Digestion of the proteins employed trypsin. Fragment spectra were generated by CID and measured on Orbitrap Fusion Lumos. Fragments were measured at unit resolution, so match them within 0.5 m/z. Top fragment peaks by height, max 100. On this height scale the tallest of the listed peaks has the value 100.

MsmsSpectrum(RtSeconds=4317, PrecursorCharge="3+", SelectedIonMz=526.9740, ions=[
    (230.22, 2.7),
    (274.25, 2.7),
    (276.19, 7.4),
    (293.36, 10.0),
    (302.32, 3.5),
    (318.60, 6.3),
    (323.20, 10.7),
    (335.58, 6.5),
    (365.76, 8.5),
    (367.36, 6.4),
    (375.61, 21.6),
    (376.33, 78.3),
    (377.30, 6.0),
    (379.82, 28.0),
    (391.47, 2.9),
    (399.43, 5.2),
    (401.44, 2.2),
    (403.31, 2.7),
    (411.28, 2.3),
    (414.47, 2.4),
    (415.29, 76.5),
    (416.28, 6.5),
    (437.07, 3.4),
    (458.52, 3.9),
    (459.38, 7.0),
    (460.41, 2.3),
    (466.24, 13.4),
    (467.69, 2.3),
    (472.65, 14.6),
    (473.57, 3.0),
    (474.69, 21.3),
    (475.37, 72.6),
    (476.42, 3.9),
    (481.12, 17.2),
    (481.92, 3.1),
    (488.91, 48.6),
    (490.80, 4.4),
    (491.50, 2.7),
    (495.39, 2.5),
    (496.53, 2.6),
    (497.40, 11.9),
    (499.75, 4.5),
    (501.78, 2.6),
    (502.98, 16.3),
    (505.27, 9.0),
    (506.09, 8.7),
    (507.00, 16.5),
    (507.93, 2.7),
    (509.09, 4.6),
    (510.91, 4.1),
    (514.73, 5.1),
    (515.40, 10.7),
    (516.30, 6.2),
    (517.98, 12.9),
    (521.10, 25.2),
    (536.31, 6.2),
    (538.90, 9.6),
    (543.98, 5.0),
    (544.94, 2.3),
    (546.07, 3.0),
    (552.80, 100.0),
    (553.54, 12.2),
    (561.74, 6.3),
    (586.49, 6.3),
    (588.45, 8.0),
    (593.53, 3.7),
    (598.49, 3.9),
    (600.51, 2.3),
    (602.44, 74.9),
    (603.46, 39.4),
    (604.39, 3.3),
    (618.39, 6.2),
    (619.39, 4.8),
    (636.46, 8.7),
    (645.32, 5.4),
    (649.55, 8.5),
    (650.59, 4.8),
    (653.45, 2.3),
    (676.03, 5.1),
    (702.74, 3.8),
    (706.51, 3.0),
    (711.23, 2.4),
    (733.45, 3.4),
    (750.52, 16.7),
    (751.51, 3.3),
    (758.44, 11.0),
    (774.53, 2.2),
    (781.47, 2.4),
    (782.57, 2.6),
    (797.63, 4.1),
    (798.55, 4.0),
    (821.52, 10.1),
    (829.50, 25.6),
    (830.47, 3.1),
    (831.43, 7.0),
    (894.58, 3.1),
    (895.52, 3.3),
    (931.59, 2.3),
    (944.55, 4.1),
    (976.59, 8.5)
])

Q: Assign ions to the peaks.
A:
b3(2+): 323.20
y1: 376.33
y1 13C: 377.30
b4(2+): 379.82
y5(2+): 411.28
b5(2+): 415.29
y2: 475.37
y2 13C: 476.42
b6(2+): 488.91
precursor-18(3+): 521.10
b7(2+): 552.80
b8(2+): 602.44
y3: 603.46
y3 13C: 604.39
b3: 645.32
y4: 750.52
y4 13C: 751.51
b4: 758.44
y5: 821.52
b5: 829.50
b5 13C: 830.47
b6: 976.59

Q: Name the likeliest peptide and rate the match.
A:
1. (tmt)-YHDLAFQVK(tmt), probability 0.99

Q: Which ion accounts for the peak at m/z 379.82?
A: The ion b4(2+) gives the peak at m/z 379.82; it corresponds to the first 4 residues (YHDL), charge 2+.

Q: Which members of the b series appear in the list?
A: b3, b4, b5, b6, b7 and b8.

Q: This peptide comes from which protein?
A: Protein capicua homolog (CIC, Q96RK0), residues 1158 to 1166.

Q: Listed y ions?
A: y1, y2, y3, y4 and y5.